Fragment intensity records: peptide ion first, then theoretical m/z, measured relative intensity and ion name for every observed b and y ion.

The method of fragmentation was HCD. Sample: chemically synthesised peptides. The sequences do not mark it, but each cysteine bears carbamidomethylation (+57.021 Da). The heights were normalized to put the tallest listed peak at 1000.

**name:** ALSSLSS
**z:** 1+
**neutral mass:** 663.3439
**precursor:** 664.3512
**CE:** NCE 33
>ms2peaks
185.128: 1000 <b2>
193.082: 500 <y2>
272.160: 371 <b3>
359.193: 693 <b4>
472.277: 145 <b5>
559.309: 161 <b6>

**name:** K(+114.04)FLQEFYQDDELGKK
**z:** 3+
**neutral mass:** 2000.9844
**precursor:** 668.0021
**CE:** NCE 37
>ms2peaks
147.113: 890 <y1>
275.208: 420 <y2>
332.229: 730 <y3>
390.214: 340 <b2>
445.313: 650 <y4>
503.298: 660 <b3>
574.356: 440 <y5>
631.356: 310 <b4>
689.383: 400 <y6>
760.399: 850 <b5>
804.410: 1000 <y7>
907.467: 320 <b6>
932.468: 750 <y8>
1095.532: 500 <y9>

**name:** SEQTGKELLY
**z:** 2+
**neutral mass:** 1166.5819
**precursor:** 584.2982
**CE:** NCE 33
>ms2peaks
182.081: 1000 <y1>
217.082: 470 <b2>
295.165: 250 <y2>
345.140: 150 <b3>
380.677: 50 <b7^2+>
437.219: 20 <b8^2+>
446.188: 100 <b4>
503.210: 50 <b5>
631.305: 70 <b6>
665.387: 40 <y5>
722.408: 170 <y6>
760.347: 470 <b7>
823.456: 220 <y7>
873.431: 740 <b8>
951.515: 100 <y8>
986.515: 190 <b9>

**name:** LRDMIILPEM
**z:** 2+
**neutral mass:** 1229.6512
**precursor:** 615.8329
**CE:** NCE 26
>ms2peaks
150.058: 40 <y1>
279.101: 20 <y2>
371.718: 10 <b6^2+>
376.154: 760 <y3>
428.260: 30 <b7^2+>
476.786: 20 <b8^2+>
489.238: 110 <y4>
629.344: 40 <b5>
742.428: 210 <b6>
855.512: 1000 <b7>
1081.607: 80 <b9>

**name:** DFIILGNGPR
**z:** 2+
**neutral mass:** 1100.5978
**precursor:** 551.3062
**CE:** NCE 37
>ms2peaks
175.119: 50 <y1>
263.103: 920 <b2>
272.172: 50 <y2>
329.193: 60 <y3>
376.187: 360 <b3>
443.236: 50 <y4>
489.271: 30 <b4>
500.258: 730 <y5>
613.342: 1000 <y6>
726.426: 990 <y7>
839.510: 280 <y8>